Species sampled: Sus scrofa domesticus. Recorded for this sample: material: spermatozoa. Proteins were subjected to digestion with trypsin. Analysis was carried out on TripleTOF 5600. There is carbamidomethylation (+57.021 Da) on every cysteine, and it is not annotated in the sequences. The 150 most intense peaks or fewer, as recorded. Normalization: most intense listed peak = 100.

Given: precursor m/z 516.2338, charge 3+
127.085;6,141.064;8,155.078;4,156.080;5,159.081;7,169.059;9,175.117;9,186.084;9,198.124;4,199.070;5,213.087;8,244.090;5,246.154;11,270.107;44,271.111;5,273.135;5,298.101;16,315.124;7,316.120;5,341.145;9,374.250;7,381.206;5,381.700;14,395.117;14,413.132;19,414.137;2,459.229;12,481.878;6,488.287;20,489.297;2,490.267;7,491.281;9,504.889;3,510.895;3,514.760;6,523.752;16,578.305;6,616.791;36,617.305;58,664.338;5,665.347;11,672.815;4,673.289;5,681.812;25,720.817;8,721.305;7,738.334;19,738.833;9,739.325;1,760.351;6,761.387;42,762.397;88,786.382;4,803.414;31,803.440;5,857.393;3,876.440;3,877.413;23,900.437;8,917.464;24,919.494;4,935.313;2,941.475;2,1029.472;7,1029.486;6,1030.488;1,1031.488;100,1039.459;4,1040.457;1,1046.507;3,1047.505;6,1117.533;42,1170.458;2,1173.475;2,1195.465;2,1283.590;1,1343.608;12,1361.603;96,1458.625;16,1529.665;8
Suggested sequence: ANEDAENWENKAR
Match probability: 99%
Monoisotopic mass: 1545.6808 Da
Precursor error: -0.8 ppm
Explained intensity: 42%
Bonds covered: 11 of 12
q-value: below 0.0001
Source protein: Testis specific 10 (TSGA10, A0A8D1HWX1)
Position in protein: 614-626
Observed mass: 1545.680 Da
Order not fixed by the main ion series: W8-E9
Ions assigned:
169.059 → b_2-NH3
175.117 → y_1
186.084 → b_2
244.090 → internal NE
246.154 → y_2
298.101 → b_3-NH3
315.124 → b_3
374.250 → y_3
413.132 → b_4-NH3
414.137 → b_4-NH3+i
459.229 → y_7^2
488.287 → y_4
523.752 → y_8^2
616.791 → y_10^2
738.334 → y_12^2
738.833 → y_12^2+i
786.382 → y_6-NH3
803.414 → y_6
900.437 → y_7-NH3
917.464 → y_7
1029.472 → y_8-NH3
1046.507 → y_8
1117.533 → y_9
1343.608 → y_11-H2O
1361.603 → y_11
1458.625 → y_12-NH3